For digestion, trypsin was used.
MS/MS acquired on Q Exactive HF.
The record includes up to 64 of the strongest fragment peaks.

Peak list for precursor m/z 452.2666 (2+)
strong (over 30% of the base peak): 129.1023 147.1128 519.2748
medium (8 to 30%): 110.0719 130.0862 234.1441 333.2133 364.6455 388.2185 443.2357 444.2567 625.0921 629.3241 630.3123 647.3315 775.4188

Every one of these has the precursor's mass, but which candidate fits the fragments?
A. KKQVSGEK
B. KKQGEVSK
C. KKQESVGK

KKQGEVSK (B). Number of matched b and y ions: 5 for A, 7 for B and 5 for C.

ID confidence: 0.99
Assignments: y1-H2O 129.1023, y1 147.1128, y5 519.2748, y7 775.4188, y2 234.1441, y6-NH3 630.3123, y7 2+ 388.2185, y1-NH3 130.0862, y3 333.2133, y6-H2O 629.3241, y6 647.3315